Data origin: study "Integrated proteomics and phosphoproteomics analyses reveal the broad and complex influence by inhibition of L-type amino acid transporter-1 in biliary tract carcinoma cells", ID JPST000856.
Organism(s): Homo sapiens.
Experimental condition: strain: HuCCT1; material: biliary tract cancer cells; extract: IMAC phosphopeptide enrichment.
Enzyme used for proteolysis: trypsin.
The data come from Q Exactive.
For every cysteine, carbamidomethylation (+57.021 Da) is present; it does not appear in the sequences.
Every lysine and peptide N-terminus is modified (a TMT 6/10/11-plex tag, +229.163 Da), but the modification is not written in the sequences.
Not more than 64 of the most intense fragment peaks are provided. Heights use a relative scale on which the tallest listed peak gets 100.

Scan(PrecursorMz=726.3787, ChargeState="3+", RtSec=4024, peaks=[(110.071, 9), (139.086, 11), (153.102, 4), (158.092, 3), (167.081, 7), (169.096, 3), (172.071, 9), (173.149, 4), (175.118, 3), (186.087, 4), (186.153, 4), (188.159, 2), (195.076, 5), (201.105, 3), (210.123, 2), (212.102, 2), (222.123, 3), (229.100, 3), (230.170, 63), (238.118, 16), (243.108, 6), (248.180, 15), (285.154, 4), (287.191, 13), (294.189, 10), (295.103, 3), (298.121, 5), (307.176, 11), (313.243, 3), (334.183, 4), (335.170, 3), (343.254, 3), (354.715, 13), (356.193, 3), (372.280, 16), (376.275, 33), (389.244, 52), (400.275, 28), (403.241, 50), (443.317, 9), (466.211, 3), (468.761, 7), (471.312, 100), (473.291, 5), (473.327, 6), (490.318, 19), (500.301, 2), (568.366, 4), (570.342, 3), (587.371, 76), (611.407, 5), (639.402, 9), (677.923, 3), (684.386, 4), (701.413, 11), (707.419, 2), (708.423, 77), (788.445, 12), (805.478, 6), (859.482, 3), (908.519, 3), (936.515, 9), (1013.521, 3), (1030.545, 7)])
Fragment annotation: int. NA-CO at 158.092 | int. AP at 169.096 | int. GN at 172.071 | int. NA at 186.087 | int. PM-CO at 201.105 | int. NP at 212.102 | int. PM at 229.100 | intact tag at 230.170 | int. GNA at 243.108 | int. LGN at 285.154 | b(1) at 287.191 | y(3)++ at 294.189 | int. LGNA at 356.193 | a(2) at 372.280 | y(1) at 376.275 | b(2) at 400.275 | a(3) at 443.317 | b(3) at 471.312 | y(2)-NH3 at 473.291 | y(2) at 490.318 | b(4) at 568.366 | y(3)-NH3 at 570.342 | y(3) at 587.371 | a(5) at 611.407 | b(5) at 639.402 | y(4)-NH3 at 684.386 | y(4) at 701.413 | b(6)-H3PO4 at 708.423 | y(5) at 788.445 | b(7)-H3PO4 at 805.478 | y(6) at 859.482 | b(8)-H3PO4 at 936.515 | y(8)-NH3 at 1013.521 | y(8) at 1030.545
First choice: GIAPAS(+79.97)PMLGNASNPNK
How sure: 0.99
Chemical formula: C85[13C]8H156N23[15N]2O30PS
Error: +1.2 ppm
Intensity explained: 68%
Bonds covered: 12 of 16
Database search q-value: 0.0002
Source protein: MAP/microtubule affinity-regulating kinase 3 (MARK3, P27448)
Position in protein: 464-480
Organism: Homo sapiens
Order not fixed by the main ion series: S6-L9, G10-N11